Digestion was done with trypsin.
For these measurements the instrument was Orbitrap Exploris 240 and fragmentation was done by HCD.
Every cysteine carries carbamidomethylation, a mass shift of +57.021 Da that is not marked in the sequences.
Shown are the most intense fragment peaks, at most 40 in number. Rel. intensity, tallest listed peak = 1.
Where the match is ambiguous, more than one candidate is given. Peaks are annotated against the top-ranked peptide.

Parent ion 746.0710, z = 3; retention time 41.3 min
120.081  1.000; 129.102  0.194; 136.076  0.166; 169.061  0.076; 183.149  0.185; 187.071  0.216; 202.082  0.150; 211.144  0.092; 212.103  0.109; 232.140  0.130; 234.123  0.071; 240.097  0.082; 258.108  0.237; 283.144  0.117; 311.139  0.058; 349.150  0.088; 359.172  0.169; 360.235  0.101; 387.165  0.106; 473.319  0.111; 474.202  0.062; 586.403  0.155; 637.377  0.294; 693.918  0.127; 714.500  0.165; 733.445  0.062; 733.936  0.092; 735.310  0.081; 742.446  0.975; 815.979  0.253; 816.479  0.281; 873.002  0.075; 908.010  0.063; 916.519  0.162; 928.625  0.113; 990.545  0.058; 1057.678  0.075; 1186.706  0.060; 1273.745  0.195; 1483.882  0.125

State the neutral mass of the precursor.
Take the m/z, subtract 1.00728, multiply what remains by 3, and you get 2235.191 Da.

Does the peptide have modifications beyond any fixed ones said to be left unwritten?
Modifications to report: none.

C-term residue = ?
Arginine (R).

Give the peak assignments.
232.140 [y2], 360.235 [y3], 473.319 [y4], 586.403 [y5], 714.500 [y6], 928.625 [y8], 1057.678 [y9], 1186.706 [y10], 1273.745 [y11], 637.377 [y11++], 693.918 [y12++], 1483.882 [y13], 742.446 [y13++], 815.979 [y14++], 873.002 [y15++], 916.519 [y16++], 187.071 [b2], 258.108 [b3], 733.445 [y13-H2O++], 733.936 [y13-NH3++], 908.010 [y16-NH3++], 169.061 [b2-H2O], 240.097 [b3-H2O], 387.165 [b4-H2O], 474.202 [b5-H2O], 735.310 [b7-H2O], 183.149 [internal-PI-CO], 202.082 [internal-SN], 211.144 [internal-PI], 349.150 [internal-FSN], 359.172 [internal-NFP], 120.081 [F immonium], 816.479 [y14++ iso1]

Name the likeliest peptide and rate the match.
1. EGAFSNFPISEETIKLLKGR (confidence 99%)

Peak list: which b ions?
b2 and b3.

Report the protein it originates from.
ATP-dependent RNA helicase DDX50 (DDX50, Q9BQ39), residues 136 to 155 (not unique: other genes encoding it, 1).

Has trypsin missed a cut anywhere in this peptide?
2 found, after K15 and K18.

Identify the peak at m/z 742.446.
m/z 742.446 is y13++: the last 13 residues (PISEETIKLLKGR), charge 2+.